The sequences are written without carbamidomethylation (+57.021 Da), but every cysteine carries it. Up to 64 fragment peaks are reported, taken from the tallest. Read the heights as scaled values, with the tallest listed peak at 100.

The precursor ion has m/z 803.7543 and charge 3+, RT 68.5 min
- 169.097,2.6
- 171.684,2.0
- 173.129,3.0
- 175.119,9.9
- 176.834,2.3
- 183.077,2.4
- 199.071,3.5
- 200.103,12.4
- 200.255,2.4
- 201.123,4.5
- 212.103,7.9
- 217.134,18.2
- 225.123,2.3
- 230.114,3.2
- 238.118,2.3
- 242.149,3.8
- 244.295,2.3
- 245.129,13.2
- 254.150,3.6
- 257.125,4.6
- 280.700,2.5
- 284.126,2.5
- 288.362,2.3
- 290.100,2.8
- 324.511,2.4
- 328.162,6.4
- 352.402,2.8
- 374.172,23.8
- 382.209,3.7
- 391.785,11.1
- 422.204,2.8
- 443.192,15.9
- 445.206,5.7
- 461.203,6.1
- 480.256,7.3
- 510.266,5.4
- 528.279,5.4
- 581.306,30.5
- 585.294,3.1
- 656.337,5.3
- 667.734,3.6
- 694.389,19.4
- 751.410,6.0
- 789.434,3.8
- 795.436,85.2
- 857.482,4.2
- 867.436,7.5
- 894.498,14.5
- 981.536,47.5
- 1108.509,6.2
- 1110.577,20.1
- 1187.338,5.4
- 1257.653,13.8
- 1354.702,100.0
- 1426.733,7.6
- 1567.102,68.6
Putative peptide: AQQSLQGATVAPFESVTLTTFGR - 99%
Modified residues: none | Molecular formula: C106H169N29O35 | Precursor mass error: +3.1 ppm | Neutral mass: 2408.241 Da | Order taken from the database: A1-Q2, S4-L5, G7-A11, T20-G22
Peak labels: 169.097 -> internal AP; 173.129 -> internal SL-CO; 175.119 -> y1+; 183.077 -> b2-NH3+; 200.103 -> b2+; 201.123 -> internal SL; 212.103 -> internal GAT-H2O; 217.134 -> internal PF-CO; 230.114 -> internal GAT; 242.149 -> internal LQ; 245.129 -> internal PF; 257.125 -> internal QQ; 328.162 -> b3+; 374.172 -> internal PFE; 445.206 -> internal APFE; 461.203 -> internal PFES; 480.256 -> y4+; 510.266 -> b5-H2O+; 528.279 -> b5+; 581.306 -> y5+; 656.337 -> b6+; 694.389 -> y6+; 795.436 -> y7+; 867.436 -> b9-H2O+; 894.498 -> y8+; 981.536 -> y9+; 1110.577 -> y10+; 1257.653 -> y11+; 1354.702 -> y12+

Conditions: Taxonomy: Schistosoma mansoni. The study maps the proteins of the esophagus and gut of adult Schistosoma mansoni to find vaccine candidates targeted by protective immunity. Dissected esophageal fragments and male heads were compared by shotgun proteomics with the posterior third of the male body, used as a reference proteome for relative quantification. Experimental condition: material: esophageal fragment; time: adult, 45 days after mouse infection. Protein digestion was performed with trypsin.